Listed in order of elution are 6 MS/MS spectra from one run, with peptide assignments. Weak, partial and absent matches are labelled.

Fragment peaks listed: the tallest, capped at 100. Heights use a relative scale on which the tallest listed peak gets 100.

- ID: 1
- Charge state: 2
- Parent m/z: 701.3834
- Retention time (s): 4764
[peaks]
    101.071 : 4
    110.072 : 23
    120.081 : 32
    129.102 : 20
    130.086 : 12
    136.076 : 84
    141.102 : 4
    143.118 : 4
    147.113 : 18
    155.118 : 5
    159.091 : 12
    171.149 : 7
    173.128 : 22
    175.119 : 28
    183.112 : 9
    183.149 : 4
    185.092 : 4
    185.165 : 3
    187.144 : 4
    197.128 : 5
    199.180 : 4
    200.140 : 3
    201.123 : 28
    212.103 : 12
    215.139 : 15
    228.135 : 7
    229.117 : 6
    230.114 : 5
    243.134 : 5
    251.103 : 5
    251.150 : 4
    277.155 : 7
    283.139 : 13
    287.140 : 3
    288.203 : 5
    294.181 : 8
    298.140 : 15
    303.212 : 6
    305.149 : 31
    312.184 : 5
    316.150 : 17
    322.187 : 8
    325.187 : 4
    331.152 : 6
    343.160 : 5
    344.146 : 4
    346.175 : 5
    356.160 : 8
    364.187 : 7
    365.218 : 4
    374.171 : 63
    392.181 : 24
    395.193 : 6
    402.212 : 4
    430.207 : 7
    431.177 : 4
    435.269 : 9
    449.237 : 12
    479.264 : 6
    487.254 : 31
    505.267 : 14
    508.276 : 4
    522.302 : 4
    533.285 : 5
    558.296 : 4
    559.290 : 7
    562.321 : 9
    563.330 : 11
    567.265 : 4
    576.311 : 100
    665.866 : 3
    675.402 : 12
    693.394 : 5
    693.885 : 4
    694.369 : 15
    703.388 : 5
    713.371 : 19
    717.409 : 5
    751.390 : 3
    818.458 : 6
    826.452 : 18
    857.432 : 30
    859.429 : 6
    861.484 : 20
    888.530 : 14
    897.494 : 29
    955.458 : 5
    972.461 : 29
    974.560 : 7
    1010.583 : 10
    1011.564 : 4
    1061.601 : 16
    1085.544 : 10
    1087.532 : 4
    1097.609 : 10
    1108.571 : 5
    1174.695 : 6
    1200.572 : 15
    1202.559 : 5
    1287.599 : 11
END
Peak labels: 147.113 is y1 +K | 294.181 is y2 +F | 365.218 is y3 +A | 479.264 is y4 +N | 713.371 is y6 +HP | 897.494 is y8 +AL | 1010.583 is y9 +L | 1097.609 is y10 +S | 305.149 is b2 +[Formyl]-LY | 392.181 is b3 +S | 505.267 is b4 +L | 576.311 is b5 +A | 826.452 is b7 +LH | 1108.571 is b10 +PNA | 129.102 is y1-18 | 130.086 is y1-17 | 559.290 is y5-17 | 287.140 is b2-18 | 374.171 is b3-18 | 487.254 is b4-18 | 558.296 is b5-18 | 277.155 is a2 | 364.187 is a3 | 173.128 is SL-28 internal | 183.112 is SL-18 internal | 201.123 is SL internal | 212.103 is PN internal | 251.103 is YS internal | 251.150 is LH internal | 283.139 is PNA internal | 322.187 is ALH internal | 430.207 is PNAF internal | 435.269 is LALH internal | 110.072 is H immonium | 120.081 is F immonium | 136.076 is Y immonium
Sequence: [Formyl]-LYSLALHPNAFK
Conf.: 90%

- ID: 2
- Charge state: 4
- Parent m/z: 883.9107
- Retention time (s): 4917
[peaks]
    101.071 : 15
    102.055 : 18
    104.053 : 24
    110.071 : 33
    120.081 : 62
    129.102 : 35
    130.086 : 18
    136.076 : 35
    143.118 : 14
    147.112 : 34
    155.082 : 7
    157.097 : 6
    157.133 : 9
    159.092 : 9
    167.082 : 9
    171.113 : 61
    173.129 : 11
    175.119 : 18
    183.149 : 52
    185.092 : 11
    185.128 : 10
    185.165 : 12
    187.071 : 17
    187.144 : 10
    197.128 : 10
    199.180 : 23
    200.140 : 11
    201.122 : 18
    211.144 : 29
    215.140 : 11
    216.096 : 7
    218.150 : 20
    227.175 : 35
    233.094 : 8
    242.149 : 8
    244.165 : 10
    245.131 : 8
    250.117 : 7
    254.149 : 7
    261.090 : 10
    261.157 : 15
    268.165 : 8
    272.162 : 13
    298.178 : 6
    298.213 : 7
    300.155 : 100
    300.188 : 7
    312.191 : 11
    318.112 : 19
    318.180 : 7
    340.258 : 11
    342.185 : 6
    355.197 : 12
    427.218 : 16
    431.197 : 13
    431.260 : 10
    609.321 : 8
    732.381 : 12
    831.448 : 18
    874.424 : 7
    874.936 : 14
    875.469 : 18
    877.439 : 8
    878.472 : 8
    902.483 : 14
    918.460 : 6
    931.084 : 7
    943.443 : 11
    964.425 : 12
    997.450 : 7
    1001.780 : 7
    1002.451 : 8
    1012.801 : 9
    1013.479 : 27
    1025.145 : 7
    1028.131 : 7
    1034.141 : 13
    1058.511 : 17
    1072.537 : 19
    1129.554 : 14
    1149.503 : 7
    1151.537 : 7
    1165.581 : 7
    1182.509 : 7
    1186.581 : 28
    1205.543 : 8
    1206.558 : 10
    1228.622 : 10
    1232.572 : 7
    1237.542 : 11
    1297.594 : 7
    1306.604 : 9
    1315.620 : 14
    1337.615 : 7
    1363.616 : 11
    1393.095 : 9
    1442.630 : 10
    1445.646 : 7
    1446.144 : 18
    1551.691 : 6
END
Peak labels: 147.112 is y1 +K | 218.150 is y2 +A | 431.260 is y4 +NV | 732.381 is y7 +TAE | 902.483 is y9 +GI | 1186.581 is y11 +HM[Oxidation] | 931.084 is y26^3 | 1002.451 is y28^3 +LT | 171.113 is b2 +IG | 300.155 is b3 +E | 431.197 is b4 +M | 1445.646 is b14 | 1551.691 is b29^2 | 129.102 is y1-18 | 130.086 is y1-17 | 200.140 is y2-18 | 201.122 is y2-17 | 300.188 is y3-17 | 1442.630 is b27-18^2 | 143.118 is a2 | 272.162 is a3 | 312.191 is PLT internal | 318.112 is GEM internal | 342.185 is MPL internal | 427.218 is PLTD internal | 102.055 is E immonium | 104.053 is M immonium | 110.071 is H immonium | 120.081 is F immonium
Sequence: IGEMPLTDSILCDGLTDAFHNCHM[Oxidation]GITAENVAK
Conf.: 90%

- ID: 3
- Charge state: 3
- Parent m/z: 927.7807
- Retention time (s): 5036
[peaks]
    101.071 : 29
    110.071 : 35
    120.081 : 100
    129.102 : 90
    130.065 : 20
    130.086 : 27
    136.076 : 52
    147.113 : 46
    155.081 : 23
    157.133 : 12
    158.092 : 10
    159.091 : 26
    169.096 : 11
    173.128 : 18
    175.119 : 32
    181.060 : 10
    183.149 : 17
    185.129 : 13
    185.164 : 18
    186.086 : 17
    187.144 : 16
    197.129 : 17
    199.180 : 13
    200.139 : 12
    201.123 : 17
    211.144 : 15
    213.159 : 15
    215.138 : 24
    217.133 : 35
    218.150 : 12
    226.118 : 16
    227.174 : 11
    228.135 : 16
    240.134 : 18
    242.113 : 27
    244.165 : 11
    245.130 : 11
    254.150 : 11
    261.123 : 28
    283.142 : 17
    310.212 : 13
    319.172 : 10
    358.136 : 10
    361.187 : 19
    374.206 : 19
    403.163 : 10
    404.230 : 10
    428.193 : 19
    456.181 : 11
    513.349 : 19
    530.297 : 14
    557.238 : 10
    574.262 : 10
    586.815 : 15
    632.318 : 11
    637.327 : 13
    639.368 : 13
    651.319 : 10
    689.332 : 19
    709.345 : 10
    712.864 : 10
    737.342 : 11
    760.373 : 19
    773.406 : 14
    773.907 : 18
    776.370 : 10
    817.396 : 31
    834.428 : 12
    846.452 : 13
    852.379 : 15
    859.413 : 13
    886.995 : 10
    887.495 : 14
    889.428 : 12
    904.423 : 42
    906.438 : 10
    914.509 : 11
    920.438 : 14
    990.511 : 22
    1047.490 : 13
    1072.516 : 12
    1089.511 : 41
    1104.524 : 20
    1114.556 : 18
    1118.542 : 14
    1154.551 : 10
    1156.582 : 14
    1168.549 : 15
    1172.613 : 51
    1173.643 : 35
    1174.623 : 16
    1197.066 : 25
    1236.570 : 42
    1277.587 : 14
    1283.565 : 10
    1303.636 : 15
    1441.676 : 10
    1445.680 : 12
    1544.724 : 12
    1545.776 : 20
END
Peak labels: 147.113 is y1 +K | 218.150 is y2 +A | 404.230 is y3 +W | 632.318 is y5 +NN | 689.332 is y6 +G | 760.373 is y7 +A | 817.396 is y8 +G | 904.423 is y9 +S | 1089.511 is y11 +GQ | 1236.570 is y12 +F | 1104.524 is y20^2 | 1168.549 is y21^2 +Q | 1197.066 is y22^2 +G | 242.113 is b3 +SGP | 574.262 is b6 +FGQ | 834.428 is b8 +IF | 990.511 is b9 +R | 1545.776 is b14 | 129.102 is y1-18 | 130.086 is y1-17 | 200.139 is y2-18 | 201.123 is y2-17 | 428.193 is b5-18 | 557.238 is b6-17 | 186.086 is GAG internal | 101.071 is Q immonium | 120.081 is F immonium | 159.091 is W immonium
Sequence: SGPFGQIFRPDN[Ammonia-loss]FVFGQSGAGNNWAK
Conf.: 70%

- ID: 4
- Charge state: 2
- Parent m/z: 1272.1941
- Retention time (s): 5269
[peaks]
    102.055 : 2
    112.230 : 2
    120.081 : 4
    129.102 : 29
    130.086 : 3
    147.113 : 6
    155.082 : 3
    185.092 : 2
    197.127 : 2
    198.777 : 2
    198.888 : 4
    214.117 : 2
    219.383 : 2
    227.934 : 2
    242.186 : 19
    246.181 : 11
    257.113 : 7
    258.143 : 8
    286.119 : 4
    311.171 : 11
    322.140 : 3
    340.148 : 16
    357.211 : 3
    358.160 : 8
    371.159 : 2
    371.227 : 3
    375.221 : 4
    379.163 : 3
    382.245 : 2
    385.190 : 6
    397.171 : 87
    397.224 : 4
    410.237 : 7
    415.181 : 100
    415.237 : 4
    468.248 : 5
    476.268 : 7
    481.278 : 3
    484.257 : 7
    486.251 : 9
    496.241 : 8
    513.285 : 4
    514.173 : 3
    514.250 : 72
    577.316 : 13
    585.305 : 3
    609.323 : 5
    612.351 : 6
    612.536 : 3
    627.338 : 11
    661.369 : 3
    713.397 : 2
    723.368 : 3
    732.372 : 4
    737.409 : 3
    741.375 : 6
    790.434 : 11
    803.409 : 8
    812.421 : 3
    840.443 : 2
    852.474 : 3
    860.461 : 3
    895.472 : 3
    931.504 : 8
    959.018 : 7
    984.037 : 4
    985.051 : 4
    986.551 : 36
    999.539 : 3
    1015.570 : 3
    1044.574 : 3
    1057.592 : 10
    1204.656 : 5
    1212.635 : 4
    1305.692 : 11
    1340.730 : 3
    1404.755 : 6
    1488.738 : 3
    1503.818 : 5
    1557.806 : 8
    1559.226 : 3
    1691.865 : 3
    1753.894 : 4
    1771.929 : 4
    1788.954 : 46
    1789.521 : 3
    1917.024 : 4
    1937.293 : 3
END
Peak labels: 147.113 is y1 +K | 246.181 is y2 +V | 375.221 is y3 +E | 476.268 is y4 +T | 577.316 is y5 +T | 790.434 is y7 +NV | 986.551 is y9 +PV | 1057.592 is y10 +A | 1204.656 is y11 +F | 1305.692 is y12 +T | 1404.755 is y13 +V | 1503.818 is y14 +V | 1788.954 is y17 +PGM | 1917.024 is y18 +K | 959.018 is y18^2 | 1015.570 is y19^2 +L | 257.113 is b2 +[Formyl]-VE | 358.160 is b3 +T | 415.181 is b4 +G | 514.250 is b5 +V | 627.338 is b6 +L | 852.474 is b8 +KP | 1557.806 is b15 | 984.037 is b19^2 | 129.102 is y1-18 | 130.086 is y1-17 | 357.211 is y3-18 | 1771.929 is y17-17 | 340.148 is b3-18 | 397.171 is b4-18 | 496.241 is b5-18 | 609.323 is b6-18 | 737.409 is b7-18 | 661.369 is b13-18^2 | 155.082 is PG internal | 197.127 is PV internal | 214.117 is VN internal | 242.186 is LK internal | 258.143 is TGV internal | 286.119 is PGM internal | 311.171 is PVN internal | 371.227 is TGVL internal | 385.190 is PGMV internal | 410.237 is PVNV internal | 484.257 is PGMVV internal | 585.305 is PGMVVT internal | 102.055 is E immonium | 120.081 is F immonium
Sequence: [Formyl]-VETGVLKPGMVVTFAPVNVTTEVK
Conf.: 90%

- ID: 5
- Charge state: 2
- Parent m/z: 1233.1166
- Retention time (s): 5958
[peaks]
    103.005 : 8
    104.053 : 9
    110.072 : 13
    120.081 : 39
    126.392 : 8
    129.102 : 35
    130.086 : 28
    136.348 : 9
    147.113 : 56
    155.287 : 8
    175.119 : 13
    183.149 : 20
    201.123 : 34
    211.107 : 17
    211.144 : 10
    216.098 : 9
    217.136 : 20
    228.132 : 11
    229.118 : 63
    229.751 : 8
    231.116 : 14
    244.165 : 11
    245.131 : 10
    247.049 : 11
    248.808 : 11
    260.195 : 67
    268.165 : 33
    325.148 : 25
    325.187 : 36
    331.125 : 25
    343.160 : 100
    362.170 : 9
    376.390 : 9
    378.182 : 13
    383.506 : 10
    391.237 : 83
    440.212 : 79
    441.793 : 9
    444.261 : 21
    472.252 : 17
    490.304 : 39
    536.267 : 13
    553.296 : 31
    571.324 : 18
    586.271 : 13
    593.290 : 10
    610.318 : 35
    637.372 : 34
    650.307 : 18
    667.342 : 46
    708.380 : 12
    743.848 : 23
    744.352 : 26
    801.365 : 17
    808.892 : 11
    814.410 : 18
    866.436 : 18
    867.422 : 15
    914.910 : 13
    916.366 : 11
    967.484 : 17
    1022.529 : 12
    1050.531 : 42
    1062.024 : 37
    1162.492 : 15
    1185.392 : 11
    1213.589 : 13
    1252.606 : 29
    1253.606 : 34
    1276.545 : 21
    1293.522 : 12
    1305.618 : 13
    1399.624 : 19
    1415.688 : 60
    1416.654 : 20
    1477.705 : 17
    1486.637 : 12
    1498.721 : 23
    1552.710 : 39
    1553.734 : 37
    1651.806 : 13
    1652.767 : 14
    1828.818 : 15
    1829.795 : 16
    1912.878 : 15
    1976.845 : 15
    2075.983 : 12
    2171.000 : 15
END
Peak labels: 147.113 is y1 +K | 260.195 is y2 +L | 391.237 is y3 +M | 490.304 is y4 +V | 637.372 is y5 +F | 866.436 is y7 +ND | 967.484 is y8 +T | 1252.606 is y11 +GEV | 1415.688 is y12 +Y | 1651.806 is y14 +VH | 1062.024 is y19^2 | 229.118 is b2 +[Formyl]-SI | 343.160 is b3 +N | 440.212 is b4 +P | 553.296 is b5 +L | 610.318 is b6 +G | 667.342 is b7 +G | 814.410 is b8 +F | 1050.531 is b10 +VH | 1213.589 is b11 +Y | 1498.721 is b14 +GEV | 1828.818 is b17 +TND | 129.102 is y1-18 | 130.086 is y1-17 | 211.107 is b2-18 | 325.148 is b3-18 | 536.267 is b5-17 | 593.290 is b6-17 | 650.307 is b7-17 | 1253.606 is b12-17 | 201.123 is a2 | 183.149 is PL-28 internal | 211.144 is PL internal | 216.098 is TN internal | 217.136 is ML-28 internal | 228.132 is IN internal | 231.116 is VM internal | 245.131 is ML internal | 268.165 is PLG internal | 325.187 is INP internal | 331.125 is TND internal | 362.170 is DFV internal | 378.182 is FVM internal | 472.252 is PLGGF internal | 571.324 is PLGGFV internal | 104.053 is M immonium | 110.072 is H immonium | 120.081 is F immonium
Sequence: [Formyl]-SINPLGGFVHYGEVTNDFVMLK
Conf.: 85%

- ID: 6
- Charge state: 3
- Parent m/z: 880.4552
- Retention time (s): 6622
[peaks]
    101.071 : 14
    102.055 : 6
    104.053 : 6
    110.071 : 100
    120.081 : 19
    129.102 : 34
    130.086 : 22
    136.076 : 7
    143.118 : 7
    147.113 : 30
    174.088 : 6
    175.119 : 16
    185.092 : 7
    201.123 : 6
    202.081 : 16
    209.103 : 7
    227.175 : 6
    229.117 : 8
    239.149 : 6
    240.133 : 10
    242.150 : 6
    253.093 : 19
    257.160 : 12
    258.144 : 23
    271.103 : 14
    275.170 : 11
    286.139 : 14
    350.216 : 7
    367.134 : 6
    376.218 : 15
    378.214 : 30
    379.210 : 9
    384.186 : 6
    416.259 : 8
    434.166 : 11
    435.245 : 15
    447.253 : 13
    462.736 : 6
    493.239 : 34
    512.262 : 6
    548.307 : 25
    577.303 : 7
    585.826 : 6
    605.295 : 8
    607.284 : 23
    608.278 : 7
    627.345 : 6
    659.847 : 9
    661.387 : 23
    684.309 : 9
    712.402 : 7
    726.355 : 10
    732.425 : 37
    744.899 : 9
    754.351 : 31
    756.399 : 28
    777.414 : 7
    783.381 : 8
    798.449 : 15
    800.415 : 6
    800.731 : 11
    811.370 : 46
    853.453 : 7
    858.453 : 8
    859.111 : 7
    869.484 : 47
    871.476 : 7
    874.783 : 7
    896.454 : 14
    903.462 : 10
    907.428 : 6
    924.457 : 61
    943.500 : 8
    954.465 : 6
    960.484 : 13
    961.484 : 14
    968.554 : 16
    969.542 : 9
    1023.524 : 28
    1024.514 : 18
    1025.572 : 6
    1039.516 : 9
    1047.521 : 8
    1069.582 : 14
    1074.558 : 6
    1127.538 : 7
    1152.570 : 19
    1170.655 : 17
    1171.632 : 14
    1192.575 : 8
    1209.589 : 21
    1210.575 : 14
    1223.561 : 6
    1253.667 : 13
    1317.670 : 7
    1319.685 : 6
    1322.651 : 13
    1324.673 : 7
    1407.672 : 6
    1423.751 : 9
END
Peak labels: 147.113 is y1 +K | 275.170 is y2 +Q | 376.218 is y3 +T | 447.253 is y4 +A | 548.307 is y5 +T | 661.387 is y6 +I | 732.425 is y7 +A | 869.484 is y8 +H | 435.245 is y8^2 | 968.554 is y9 +V | 1069.582 is y10 +T | 1170.655 is y11 +T | 585.826 is y11^2 | 1317.670 is y12 +M[Oxidation] | 858.453 is y16^2 | 943.500 is y18^2 +GI | 378.214 is b3 +[Formyl]-VIH | 493.239 is b4 +D | 607.284 is b5 +N | 754.351 is b6 +F | 811.370 is b7 +G | 924.457 is b8 +I | 462.736 is b8^2 | 1023.524 is b9 +V | 512.262 is b9^2 | 1152.570 is b10 +E | 1209.589 is b11 +G | 605.295 is b11^2 | 1322.651 is b12 +L | 954.465 is b17^2 | 129.102 is y1-18 | 130.086 is y1-17 | 257.160 is y2-18 | 258.144 is y2-17 | 800.415 is y15-17^2 | 907.428 is b8-17 | 1192.575 is b11-17 | 726.355 is b13-18^2 | 350.216 is a3 | 783.381 is a7 | 874.783 is precursor-17^3 | 201.123 is TV internal | 209.103 is HA internal | 229.117 is VE internal | 253.093 is HD internal | 286.139 is VEG internal | 367.134 is HDN internal | 434.166 is DNFG internal | 101.071 is Q immonium | 102.055 is E immonium | 104.053 is M immonium | 110.071 is H immonium | 120.081 is F immonium
Sequence: [Formyl]-VIHDNFGIVEGLM[Oxidation]TTVHAITATQK
Conf.: 85%

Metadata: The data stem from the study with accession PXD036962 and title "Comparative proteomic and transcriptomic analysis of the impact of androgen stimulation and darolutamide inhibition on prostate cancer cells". The material is from Homo sapiens. Sample details: strain: VCaP; material: prostate cancer cell line. Enzyme used for proteolysis: trypsin. The instrument in this experiment was Q Exactive Plus; ions were fragmented by HCD.